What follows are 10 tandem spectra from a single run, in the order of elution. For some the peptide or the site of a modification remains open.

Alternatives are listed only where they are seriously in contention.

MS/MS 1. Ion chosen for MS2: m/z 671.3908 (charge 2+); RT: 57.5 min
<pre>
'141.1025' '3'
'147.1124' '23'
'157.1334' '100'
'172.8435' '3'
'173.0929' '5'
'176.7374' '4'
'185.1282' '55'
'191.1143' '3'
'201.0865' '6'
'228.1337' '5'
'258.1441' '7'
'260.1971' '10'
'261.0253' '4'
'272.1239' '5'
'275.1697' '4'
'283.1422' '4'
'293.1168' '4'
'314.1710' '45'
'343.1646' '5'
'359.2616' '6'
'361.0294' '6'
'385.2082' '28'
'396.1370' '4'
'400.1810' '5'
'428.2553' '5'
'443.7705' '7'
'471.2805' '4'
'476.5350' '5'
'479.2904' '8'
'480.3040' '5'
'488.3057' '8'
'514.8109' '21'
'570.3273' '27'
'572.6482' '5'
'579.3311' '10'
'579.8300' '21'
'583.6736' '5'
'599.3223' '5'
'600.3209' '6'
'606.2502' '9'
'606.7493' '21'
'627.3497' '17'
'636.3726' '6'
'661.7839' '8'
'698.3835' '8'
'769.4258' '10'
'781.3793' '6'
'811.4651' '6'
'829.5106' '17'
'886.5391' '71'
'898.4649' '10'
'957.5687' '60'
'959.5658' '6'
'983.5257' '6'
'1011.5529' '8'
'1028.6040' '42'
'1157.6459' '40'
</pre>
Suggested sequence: AIEAAGGK[Carbamidomethyl]VEVIK
Conf.: likely
Annotated peaks:
ion	m/z
y1	147.1124
a2	157.1334
internal-EA-28	173.0929
b2	185.1282
internal-EA	201.0865
y2	260.1971
internal-EAA	272.1239
b3	314.1710
y3	359.2616
b4	385.2082
y8^2	443.7705
y4-17	471.2805
y9^2	479.2904
y4	488.3057
y10^2	514.8109
y11-18^2	570.3273
y11^2	579.3311
y12-17^2	627.3497
y7	829.5106
y8	886.5391
y9	957.5687
b10	983.5257
y10	1028.6040
y11	1157.6459

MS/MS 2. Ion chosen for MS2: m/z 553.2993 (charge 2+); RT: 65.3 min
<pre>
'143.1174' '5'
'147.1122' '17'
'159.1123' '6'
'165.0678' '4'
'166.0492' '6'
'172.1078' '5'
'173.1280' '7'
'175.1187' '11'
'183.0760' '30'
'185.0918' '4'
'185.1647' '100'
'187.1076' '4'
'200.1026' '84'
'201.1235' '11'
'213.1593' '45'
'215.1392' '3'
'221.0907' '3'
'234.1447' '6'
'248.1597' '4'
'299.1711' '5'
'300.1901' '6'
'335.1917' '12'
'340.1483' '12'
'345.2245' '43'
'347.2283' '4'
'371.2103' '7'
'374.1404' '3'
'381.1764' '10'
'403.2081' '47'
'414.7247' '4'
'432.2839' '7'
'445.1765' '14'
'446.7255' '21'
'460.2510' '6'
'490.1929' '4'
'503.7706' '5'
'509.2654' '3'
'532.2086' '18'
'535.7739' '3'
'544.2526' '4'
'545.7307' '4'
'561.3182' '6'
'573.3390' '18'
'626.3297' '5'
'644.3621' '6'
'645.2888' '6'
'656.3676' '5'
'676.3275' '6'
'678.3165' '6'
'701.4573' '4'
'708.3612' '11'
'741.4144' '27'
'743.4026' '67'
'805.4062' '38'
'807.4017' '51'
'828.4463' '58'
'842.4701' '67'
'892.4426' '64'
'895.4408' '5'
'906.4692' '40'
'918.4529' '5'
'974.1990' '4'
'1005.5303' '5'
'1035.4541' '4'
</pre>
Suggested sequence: VISPM[Oxidation]EAITK via the M+1 peak
Conf.: probable
Annotated peaks:
ion	m/z
y1	147.1122
a2	185.1647
b2	213.1593
y2	248.1597
b3	300.1901
y7-64^2	371.2103
y7^2	403.2081
y8-64^2	414.7247
y4	432.2839
internal-PM[Oxidation]EA	445.1765
y8^2	446.7255
y5	561.3182
y6-64	644.3621
y6	708.3612
y7-64	741.4144
y7	805.4062
y8-64	828.4463
y8	892.4426
y9	1005.5303

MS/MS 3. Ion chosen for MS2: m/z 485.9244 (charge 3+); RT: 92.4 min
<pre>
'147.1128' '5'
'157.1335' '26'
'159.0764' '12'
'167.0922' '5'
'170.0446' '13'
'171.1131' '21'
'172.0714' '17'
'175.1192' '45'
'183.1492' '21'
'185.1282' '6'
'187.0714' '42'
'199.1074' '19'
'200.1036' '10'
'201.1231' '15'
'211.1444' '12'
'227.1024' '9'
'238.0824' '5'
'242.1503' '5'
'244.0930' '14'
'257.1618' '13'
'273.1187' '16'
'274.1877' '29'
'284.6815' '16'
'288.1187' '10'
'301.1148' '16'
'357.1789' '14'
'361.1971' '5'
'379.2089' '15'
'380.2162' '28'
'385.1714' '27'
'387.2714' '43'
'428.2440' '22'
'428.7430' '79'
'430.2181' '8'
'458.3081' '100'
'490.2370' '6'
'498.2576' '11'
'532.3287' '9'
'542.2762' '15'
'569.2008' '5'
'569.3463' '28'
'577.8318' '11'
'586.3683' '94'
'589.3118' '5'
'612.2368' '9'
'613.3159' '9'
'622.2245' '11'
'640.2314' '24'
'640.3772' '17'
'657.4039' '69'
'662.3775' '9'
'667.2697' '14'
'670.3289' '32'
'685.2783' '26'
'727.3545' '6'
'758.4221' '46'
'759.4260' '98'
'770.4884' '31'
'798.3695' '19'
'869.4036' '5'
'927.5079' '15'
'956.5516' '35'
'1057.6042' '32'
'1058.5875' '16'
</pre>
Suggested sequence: GGGEPTGELAQALVR via the M+1 peak
Conf.: possible
Competing matches: GGGEPTGELAQAIVR via the M+1 peak - possible
Annotated peaks (first sequence):
ion	m/z
internal-LA-28	157.1335
internal-TG	159.0764
internal-PT-28	171.1131
b3	172.0714
y1	175.1192
internal-LA	185.1282
internal-GE	187.0714
internal-PT	199.1074
internal-AQ	200.1036
internal-EP	227.1024
internal-GGE	244.0930
y2-17	257.1618
a4	273.1187
y2	274.1877
internal-TGE	288.1187
b4	301.1148
internal-GEPT	385.1714
y3	387.2714
y4	458.3081
internal-PTGEL	498.2576
y5-17	569.3463
y11^2	577.8318
y5	586.3683
y6-17	640.3772
y6	657.4039
b8-18	667.2697
b8	685.2783
y7	770.4884
b9	798.3695
b10	869.4036
y9	956.5516
y10	1057.6042

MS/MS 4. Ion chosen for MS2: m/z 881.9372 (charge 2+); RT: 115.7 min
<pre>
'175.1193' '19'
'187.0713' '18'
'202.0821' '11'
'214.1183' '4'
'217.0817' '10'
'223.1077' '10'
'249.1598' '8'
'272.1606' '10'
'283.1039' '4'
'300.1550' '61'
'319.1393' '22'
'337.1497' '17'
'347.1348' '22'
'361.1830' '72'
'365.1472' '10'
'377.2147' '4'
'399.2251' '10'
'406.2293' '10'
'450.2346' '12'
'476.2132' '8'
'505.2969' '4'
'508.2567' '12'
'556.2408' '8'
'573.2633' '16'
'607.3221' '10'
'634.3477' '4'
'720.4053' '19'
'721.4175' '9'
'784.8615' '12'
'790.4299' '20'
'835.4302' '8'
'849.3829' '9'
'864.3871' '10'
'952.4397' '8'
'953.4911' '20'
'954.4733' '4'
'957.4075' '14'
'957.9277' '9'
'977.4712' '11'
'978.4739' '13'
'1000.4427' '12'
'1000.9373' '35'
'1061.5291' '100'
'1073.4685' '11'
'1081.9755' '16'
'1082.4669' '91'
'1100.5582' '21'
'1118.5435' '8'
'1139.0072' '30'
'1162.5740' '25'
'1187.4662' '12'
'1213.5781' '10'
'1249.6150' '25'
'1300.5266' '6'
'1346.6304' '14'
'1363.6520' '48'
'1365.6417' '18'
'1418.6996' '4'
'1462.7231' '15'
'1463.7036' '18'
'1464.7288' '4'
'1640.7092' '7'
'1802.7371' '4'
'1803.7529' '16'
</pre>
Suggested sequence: DAIVNSTPEDIVMTTR via the M+1 peak
Conf.: confident
Annotated peaks:
ion	m/z
y1	175.1193
b2	187.0713
a3	272.1606
b3	300.1550
y3	377.2147
b4	399.2251
y4	508.2567
y5	607.3221
y6	720.4053
y7	835.4302
y9	1061.5291
y10	1162.5740
y11	1249.6150
y12-17	1346.6304
y12	1363.6520
y13	1462.7231

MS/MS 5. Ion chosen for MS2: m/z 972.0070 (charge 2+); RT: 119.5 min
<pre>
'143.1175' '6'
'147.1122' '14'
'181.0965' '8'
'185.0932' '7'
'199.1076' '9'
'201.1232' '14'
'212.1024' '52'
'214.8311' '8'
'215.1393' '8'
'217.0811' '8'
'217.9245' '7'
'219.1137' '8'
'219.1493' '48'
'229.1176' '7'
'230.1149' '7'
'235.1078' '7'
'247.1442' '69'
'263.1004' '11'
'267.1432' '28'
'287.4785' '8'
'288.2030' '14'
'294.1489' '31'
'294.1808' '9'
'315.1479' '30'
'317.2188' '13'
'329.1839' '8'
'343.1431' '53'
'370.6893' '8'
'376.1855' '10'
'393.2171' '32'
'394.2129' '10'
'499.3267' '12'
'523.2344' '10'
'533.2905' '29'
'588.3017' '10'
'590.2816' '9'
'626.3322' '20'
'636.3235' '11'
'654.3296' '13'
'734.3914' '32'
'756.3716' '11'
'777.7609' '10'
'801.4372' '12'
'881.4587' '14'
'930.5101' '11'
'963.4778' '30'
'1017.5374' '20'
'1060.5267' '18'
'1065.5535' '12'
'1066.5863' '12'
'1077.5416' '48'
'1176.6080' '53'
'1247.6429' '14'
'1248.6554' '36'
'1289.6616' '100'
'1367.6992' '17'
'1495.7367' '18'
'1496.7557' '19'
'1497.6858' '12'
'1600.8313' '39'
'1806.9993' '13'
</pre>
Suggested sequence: FVVTGASGSAALFGNAVVM[Oxidation]K via the M+1 peak
Conf.: probable
Annotated peaks:
ion	m/z
y1	147.1122
internal-TGA-18	212.1024
a2	219.1493
internal-TGA	230.1149
b2	247.1442
y2	294.1489
internal-VTGA	329.1839
y3-17	376.1855
y3	393.2171
y5-64	499.3267
y10^2	533.2905
y7	734.3914
y8	881.4587
b14-18	1247.6429
b14-18 isotope	1248.6554
y14	1367.6992
y16	1495.7367

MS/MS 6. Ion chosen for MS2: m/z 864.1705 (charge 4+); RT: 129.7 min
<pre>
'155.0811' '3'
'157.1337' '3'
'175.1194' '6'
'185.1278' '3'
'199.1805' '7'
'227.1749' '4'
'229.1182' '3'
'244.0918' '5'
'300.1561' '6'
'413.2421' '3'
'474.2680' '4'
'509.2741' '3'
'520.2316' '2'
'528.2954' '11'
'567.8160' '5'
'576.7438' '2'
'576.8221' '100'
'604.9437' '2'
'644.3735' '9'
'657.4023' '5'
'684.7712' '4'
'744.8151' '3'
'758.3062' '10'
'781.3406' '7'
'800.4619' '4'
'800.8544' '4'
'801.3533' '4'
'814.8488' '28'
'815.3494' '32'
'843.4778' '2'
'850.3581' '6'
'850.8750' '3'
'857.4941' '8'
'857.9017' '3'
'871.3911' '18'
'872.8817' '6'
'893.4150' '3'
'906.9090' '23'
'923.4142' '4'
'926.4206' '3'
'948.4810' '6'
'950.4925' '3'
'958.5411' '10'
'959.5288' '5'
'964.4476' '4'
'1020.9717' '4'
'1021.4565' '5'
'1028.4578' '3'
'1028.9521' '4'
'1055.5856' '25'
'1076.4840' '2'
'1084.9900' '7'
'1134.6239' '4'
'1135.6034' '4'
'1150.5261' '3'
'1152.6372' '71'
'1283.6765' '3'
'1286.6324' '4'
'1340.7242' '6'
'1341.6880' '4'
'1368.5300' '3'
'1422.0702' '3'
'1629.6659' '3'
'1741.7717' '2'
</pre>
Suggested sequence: AKDEEAHPMDEDFLLAIDAGMPPTGGVGIGIER via the M+2 peak
Conf.: confident
Annotated peaks:
ion	m/z
internal-LA-28	157.1337
y1	175.1194
internal-LA	185.1278
internal-LL-28	199.1805
internal-LL	227.1749
internal-ID	229.1182
internal-DAG	244.0918
internal-AID	300.1561
internal-LAID	413.2421
y4	474.2680
internal-PPTGGV	509.2741
y11^2	528.2954
y12-18^2	567.8160
y12^2	576.8221
b16^3	604.9437
y6	644.3735
b12^2	684.7712
b13^2	758.3062
b7	781.3406
y8	800.4619
b14^2	814.8488
b14^2 isotope	815.3494
b15^2	871.3911
b16^2	906.9090
y10	958.5411
b18^2	1020.9717
y11	1055.5856
b20-17^2	1076.4840
b20^2	1084.9900
y12-18	1134.6239
y12-17	1135.6034
b21^2	1150.5261
y12	1152.6372
y13	1283.6765
b12	1368.5300
b15	1741.7717

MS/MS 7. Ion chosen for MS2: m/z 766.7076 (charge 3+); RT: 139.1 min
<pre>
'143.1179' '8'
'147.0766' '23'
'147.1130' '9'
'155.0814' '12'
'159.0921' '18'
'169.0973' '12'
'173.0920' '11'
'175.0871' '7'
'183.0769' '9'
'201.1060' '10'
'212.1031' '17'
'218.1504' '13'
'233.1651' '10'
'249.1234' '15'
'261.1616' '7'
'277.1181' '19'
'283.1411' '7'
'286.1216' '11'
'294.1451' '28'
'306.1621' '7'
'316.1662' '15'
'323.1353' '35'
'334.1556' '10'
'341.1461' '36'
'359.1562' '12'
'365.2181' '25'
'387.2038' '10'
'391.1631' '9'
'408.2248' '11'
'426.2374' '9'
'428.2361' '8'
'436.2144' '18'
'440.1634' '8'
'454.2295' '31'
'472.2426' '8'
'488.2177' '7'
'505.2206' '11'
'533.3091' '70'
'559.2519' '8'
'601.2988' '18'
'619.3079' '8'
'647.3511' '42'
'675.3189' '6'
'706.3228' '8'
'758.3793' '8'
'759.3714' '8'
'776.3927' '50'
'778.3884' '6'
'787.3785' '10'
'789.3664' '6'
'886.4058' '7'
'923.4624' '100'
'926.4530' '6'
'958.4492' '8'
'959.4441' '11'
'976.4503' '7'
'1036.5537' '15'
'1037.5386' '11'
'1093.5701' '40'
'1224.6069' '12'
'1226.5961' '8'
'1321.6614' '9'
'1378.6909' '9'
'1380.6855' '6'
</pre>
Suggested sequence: EAGTIFWNGPMGIFENPAFAK via the M+1 peak
Conf.: confident
Annotated peaks:
ion	m/z
y1	147.1130
internal-GP	155.0814
immonium W	159.0921
internal-PA	169.0973
a2	173.0920
b2-18	183.0769
internal-NP	212.1031
y2	218.1504
internal-IF-28	233.1651
internal-FE-28	249.1234
internal-IF	261.1616
internal-FE	277.1181
internal-NPA	283.1411
internal-GPM	286.1216
internal-FW-28	306.1621
internal-PAF	316.1662
internal-FW	334.1556
b4-18	341.1461
b4	359.1562
y3	365.2181
internal-PAFA	387.2038
internal-FEN	391.1631
b5-18	454.2295
b5	472.2426
internal-FENP	488.2177
internal-FWNG	505.2206
y5	533.3091
b6-18	601.2988
b6	619.3079
y6	647.3511
internal-PMGIFE	675.3189
y7-18	758.3793
y7-17	759.3714
y7	776.3927
b7-18	787.3785
y8	923.4624
b9-18	958.4492
b9-18 isotope	959.4441
b9	976.4503
y9	1036.5537
y10	1093.5701
y11	1224.6069
y12	1321.6614
y13	1378.6909

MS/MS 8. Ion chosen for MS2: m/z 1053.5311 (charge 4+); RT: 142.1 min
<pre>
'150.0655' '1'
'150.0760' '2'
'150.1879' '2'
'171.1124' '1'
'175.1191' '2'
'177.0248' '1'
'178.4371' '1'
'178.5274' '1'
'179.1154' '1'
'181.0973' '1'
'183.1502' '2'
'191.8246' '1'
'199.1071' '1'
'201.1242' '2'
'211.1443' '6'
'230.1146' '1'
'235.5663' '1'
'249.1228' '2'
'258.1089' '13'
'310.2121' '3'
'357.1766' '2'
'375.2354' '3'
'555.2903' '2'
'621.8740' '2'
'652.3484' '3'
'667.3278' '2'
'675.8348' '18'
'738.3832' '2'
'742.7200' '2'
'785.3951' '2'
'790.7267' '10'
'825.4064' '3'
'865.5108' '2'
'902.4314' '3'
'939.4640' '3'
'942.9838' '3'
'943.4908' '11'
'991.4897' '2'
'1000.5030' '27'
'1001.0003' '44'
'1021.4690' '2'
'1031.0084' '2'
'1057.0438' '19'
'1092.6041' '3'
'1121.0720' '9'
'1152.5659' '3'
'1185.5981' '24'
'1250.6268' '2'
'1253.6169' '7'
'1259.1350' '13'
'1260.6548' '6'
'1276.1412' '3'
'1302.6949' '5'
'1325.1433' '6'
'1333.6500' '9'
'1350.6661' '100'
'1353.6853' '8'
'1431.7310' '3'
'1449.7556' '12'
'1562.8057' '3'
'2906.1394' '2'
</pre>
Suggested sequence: LPVPLMNVLN[Deamidated]GGAHANNGLDIQEFMIVPTVNNSYAESLR via the M+2 peak
Conf.: possible
Competing matches: LPVPLMNVLNGGAHANN[Deamidated]GLDIQEFMIVPTVNNSYAESLR via the M+2 peak - unlikely; LPVPLMN[Deamidated]VLNGGAHANNGLDIQEFMIVPTVNNSYAESLR via the M+2 peak - unlikely
Annotated peaks (first sequence):
ion	m/z
internal-GL	171.1124
y1	175.1191
y3-18^2	179.1154
internal-PT-18	181.0973
a2	183.1502
internal-PT	199.1071
internal-TV	201.1242
b2	211.1443
internal-QE-28	230.1146
internal-QE	258.1089
b3	310.2121
internal-DIQ	357.1766
y3	375.2354
internal-PVPLMN	652.3484
y12-17^2	667.3278
y12^2	675.8348
y6	738.3832
y7	825.4064
y8	939.4640
b20-17^2	991.4897
y37^4	1000.5030
b10	1092.6041
y10	1152.5659
y11	1253.6169
b13-17	1260.6548
y37^3	1333.6500
y12	1350.6661
y24-18^2	1353.6853
y13-18	1431.7310
y13	1449.7556
y14	1562.8057

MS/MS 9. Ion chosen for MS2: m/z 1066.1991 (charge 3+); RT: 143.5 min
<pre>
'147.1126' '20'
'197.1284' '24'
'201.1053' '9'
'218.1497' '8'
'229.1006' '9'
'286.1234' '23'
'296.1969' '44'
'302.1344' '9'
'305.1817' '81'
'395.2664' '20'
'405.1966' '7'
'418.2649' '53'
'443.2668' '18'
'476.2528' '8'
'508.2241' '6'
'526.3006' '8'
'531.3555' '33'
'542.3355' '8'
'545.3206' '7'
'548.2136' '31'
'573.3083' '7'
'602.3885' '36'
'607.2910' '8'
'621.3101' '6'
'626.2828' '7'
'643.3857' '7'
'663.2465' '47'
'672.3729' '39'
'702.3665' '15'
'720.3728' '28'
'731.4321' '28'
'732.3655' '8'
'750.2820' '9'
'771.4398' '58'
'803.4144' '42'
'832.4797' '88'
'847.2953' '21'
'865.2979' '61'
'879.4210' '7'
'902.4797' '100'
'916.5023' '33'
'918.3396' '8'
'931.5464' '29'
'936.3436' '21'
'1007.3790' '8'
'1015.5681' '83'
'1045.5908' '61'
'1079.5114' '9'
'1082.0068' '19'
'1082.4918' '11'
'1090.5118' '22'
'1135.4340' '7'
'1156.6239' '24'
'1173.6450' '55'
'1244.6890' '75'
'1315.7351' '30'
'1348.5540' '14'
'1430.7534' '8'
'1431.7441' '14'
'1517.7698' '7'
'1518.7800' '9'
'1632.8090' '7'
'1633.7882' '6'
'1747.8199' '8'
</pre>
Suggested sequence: VPVVFTGAMIPMGFDDSDAAQNVTEALLSAK via the M+2 peak
Conf.: confident
Annotated peaks:
ion	m/z
y1	147.1126
b2	197.1284
internal-PM-28	201.1053
y2	218.1497
internal-PM	229.1006
internal-PMG	286.1234
b3	296.1969
internal-TEA	302.1344
y3	305.1817
b4	395.2664
y4	418.2649
internal-PVVF	443.2668
y5	531.3555
b5	542.3355
internal-PMGFD	548.2136
y6	602.3885
b6	643.3857
internal-PMGFDD	663.2465
y7	731.4321
b8	771.4398
y8	832.4797
b9	902.4797
y9	931.5464
b10	1015.5681
y10	1045.5908
y21-17^2	1082.0068
y21^2	1090.5118
y11-17	1156.6239
y11	1173.6450
y12	1244.6890
y13	1315.7351
y14	1430.7534
y15	1517.7698
y15 isotope	1518.7800
y16	1632.8090
y17	1747.8199

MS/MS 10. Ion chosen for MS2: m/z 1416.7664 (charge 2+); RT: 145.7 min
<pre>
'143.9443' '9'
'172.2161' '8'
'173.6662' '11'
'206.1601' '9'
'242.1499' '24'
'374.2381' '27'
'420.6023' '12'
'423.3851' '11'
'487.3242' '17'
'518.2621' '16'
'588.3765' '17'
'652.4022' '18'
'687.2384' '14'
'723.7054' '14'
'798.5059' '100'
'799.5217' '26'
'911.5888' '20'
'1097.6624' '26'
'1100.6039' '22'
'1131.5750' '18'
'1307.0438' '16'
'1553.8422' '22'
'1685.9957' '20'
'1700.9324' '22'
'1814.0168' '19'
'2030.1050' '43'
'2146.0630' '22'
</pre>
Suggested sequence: AGLFEVADGGTLFLDEVGELPLTIQVK via the M+1 peak
Conf.: probable
Annotated peaks:
ion	m/z
b3	242.1499
y3	374.2381
y4	487.3242
b5	518.2621
y5	588.3765
internal-PLTIQV	652.4022
y7	798.5059
y8	911.5888
y10	1097.6624
b12	1131.5750
y15	1700.9324
y16	1814.0168

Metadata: The sample: organism: Bdellovibrio bacteriovorus; material: cells; extract: whole cell extract; method: Q Exactive, HCD, 120 min gradient. The proteins had been digested by trypsin. Method used for fragmentation: HCD.